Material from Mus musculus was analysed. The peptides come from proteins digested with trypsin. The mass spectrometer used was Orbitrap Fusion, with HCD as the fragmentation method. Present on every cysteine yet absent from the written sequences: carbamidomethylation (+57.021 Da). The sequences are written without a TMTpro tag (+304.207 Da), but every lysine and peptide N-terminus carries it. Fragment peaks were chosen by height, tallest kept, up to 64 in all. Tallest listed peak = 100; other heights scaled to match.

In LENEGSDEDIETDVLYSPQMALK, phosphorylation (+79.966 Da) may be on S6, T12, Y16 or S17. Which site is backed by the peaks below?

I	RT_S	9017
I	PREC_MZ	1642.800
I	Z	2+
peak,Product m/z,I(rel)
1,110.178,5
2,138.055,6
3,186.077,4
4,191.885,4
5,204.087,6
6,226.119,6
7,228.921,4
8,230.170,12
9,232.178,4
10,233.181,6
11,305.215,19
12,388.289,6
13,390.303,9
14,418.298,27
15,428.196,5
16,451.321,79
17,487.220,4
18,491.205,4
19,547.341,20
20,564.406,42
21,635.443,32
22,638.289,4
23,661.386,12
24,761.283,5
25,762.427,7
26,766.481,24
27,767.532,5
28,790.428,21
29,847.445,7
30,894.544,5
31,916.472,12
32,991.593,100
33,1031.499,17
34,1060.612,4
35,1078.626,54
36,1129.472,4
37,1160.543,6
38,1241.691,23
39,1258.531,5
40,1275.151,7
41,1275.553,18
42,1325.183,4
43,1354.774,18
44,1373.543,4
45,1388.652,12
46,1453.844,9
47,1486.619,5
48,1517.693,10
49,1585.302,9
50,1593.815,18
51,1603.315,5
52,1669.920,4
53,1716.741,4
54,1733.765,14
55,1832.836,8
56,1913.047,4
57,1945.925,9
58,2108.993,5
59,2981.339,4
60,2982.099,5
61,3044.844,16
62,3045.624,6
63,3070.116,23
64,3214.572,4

The modification is located at S6, i.e. LENEGS[Phospho]DEDIETDVLYSPQMALK. Judged by b7 at 1129.472, b9 at 1373.543 and b10 at 1486.619, the fit is to S6 and not to T12. S6 accounts for y8 at 1241.691, y9 at 1354.774 and y10 at 1453.844, which Y16 cannot do. Take y7 at 1078.626, y8 at 1241.691 and y9 at 1354.774: this evidence fits S6 and not S17.

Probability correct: 99%
Ion assignments: 451.321 -> y1, 564.406 -> y2, 635.443 -> y3, 766.481 -> y4, 894.544 -> y5, 991.593 -> y6, 1078.626 -> y7, 1241.691 -> y8, 1354.774 -> y9, 1453.844 -> y10, 1669.920 -> y12, 418.298 -> b1, 547.341 -> b2, 661.386 -> b3, 790.428 -> b4, 847.445 -> b5, 1129.472 -> b7, 1373.543 -> b9, 1486.619 -> b10, 1060.612 -> y7-18, 916.472 -> b6-98, 1031.499 -> b7-98, 1160.543 -> b8-98, 1388.652 -> b10-98, 1517.693 -> b11-98, 1733.765 -> b13-98, 1832.836 -> b14-98, 1945.925 -> b15-98, 2108.993 -> b16-98, 390.303 -> a1, 762.427 -> a4, 1593.815 -> prec-98^2, 226.119 -> internal PQ, 428.196 -> internal PQMA, 305.215 -> intact tag